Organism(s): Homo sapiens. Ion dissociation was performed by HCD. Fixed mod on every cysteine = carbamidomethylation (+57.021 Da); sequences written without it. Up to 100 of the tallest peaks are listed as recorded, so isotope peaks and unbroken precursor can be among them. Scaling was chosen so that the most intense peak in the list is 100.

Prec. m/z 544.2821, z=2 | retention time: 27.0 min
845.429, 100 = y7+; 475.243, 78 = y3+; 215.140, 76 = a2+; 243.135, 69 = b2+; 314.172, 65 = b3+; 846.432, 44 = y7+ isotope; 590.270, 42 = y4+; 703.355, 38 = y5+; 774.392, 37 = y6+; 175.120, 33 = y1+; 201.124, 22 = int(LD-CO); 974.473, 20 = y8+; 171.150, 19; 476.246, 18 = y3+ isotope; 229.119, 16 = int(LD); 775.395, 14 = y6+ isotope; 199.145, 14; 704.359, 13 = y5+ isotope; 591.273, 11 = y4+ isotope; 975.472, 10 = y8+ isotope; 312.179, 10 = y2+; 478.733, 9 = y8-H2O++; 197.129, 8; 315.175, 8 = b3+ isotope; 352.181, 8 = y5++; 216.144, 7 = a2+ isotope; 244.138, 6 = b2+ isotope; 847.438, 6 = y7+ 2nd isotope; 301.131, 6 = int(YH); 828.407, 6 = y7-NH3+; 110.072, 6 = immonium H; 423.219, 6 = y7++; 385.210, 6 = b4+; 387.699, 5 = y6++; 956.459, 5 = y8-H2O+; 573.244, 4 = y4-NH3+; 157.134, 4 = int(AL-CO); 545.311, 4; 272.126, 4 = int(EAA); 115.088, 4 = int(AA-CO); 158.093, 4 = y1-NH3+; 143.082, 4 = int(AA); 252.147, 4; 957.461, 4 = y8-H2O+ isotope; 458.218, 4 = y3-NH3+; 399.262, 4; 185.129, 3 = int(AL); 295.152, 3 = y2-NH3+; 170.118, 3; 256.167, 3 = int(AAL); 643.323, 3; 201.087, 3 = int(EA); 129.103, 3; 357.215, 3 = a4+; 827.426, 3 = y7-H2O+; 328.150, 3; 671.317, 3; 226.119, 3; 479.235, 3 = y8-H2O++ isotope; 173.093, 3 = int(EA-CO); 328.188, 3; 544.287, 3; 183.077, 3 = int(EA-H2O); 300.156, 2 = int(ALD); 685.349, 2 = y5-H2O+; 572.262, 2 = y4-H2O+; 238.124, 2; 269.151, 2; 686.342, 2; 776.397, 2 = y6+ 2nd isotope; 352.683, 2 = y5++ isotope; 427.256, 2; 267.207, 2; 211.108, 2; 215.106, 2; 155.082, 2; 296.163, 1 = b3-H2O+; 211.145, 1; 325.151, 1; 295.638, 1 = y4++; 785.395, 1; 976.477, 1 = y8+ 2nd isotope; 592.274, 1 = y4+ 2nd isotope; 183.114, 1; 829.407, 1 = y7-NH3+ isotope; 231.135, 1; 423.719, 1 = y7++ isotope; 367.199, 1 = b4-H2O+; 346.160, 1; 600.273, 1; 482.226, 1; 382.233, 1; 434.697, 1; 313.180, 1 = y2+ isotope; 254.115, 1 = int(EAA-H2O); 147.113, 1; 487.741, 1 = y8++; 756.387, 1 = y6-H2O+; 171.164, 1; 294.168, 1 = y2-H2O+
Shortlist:
* IEAALDYHR (99%)
Mods: none
Monoisotopic mass: 1086.5458 Da
Share of listed intensity explained: 89%
Precursor neutral mass: 1086.550 Da
Residues whose order the peaks leave open: none